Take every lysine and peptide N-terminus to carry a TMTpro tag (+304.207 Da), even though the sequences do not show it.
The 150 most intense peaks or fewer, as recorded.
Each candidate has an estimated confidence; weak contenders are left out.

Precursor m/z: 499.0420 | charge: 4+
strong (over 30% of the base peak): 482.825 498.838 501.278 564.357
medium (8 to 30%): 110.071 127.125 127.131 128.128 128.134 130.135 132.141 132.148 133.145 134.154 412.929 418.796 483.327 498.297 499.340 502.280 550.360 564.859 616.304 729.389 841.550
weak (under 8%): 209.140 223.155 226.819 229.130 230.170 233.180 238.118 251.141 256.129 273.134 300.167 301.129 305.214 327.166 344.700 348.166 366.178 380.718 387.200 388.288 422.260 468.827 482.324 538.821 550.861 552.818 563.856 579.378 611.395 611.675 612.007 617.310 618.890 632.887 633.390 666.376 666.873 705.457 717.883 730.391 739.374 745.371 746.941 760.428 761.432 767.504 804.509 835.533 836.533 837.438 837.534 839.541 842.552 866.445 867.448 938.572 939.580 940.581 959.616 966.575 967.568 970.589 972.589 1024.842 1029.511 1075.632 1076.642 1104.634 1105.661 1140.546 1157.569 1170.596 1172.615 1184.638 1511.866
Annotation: 501.28 is y5 | 251.14 is y5^2+ | 616.30 is y6 | 729.39 is y7 | 866.45 is y8 | 1029.51 is y9 | 1157.57 is y10 | 418.80 is b2^2+ | 482.83 is b3^2+ | 564.36 is b4^2+ | 632.89 is b5^2+ | 422.26 is b5^3+ | 746.94 is b7^2+ | 229.13 is y2-NH3 | 300.17 is y3-NH3 | 387.20 is y4-NH3 | 1140.55 is y10-NH3 | 238.12 is int. PSA-H2O | 256.13 is int. PSA | 273.13 is int. YH-CO | 301.13 is int. YH | 327.17 is int. PSAA | 366.18 is int. HID | 110.07 is imm. H | 305.21 is whole tag | 127.13 is reporter ion | 127.13 is reporter ion | 128.13 is reporter ion | 128.13 is reporter ion | 130.14 is reporter ion | 132.14 is reporter ion | 132.15 is reporter ion | 133.15 is reporter ion | 134.15 is reporter ion | 483.33 is b3^2+ iso1 | 502.28 is y5 iso1 | 564.86 is b4^2+ iso1 | 617.31 is y6 iso1 | 633.39 is b5^2+ iso1 | 730.39 is y7 iso1 | 867.45 is y8 iso1
Candidate peptides: {"VKQYHIDPSAAR": "99%"}
Modified residues: only the fixed ones
Calculated mass: 1992.1402 Da
Bond coverage: 6 of 11
Source protein: DNA binding HTH domain-containing protein (Bd1238, Q6MNL0)
Location: 127-138
Species: Bdellovibrio bacteriovorus
Neutral mass: 1992.139 Da
Order taken from the database: V1-K2, P8-R12

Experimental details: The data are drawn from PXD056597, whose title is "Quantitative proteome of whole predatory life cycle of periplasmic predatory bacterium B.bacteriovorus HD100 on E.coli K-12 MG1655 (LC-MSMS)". The sample was sourced from Bdellovibrio bacteriovorus HD100. Recorded for this sample: strain: HD100 and K-12 MG1655; material: cell pellet; genotype: wild type; medium: Ca/HEPES buffer. Digestion protease: trypsin. Spectrometer: Orbitrap Fusion Lumos.